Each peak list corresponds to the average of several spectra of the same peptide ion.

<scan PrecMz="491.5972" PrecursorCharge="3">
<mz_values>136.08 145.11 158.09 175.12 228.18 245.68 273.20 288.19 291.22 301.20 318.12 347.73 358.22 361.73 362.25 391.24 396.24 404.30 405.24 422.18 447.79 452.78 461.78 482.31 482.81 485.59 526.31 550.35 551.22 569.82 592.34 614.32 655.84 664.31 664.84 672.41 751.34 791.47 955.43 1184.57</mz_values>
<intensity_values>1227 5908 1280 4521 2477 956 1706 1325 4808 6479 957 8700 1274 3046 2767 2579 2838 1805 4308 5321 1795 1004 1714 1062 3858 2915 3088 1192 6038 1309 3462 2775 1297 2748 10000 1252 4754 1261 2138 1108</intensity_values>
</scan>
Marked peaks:
175.12	y1
422.18	y3
551.22	y4
664.31	y5
751.34	y6
955.43	y8
614.32	y9²⁺
288.19	b3²⁺
361.73	b4²⁺
405.24	b5²⁺
461.78	b6²⁺
526.31	b7²⁺
569.82	b8²⁺
158.09	y1-NH3
318.12	y2-NH3
791.47	b5-H2O
396.24	b5-H2O²⁺
452.78	b6-H2O²⁺
485.59	precursor-H2O³⁺
145.11	whole tag
What it could be:
1. [iTRAQ4plex]-TK[iTRAQ4plex]GFSLESC[Carbamidomethyl]R | 99%
PTMs: an iTRAQ 4-plex tag on the N-terminus, an iTRAQ 4-plex tag on K2 and carbamidomethylation on C9
Chemical formula: C57[13C]6H105N17[15N]2O19S
Calculated mass: 1471.7697 Da
Order taken from the database: none

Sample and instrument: In terms of species, the sample is from Plasmodium falciparum. MS2 fragmentation method: HCD.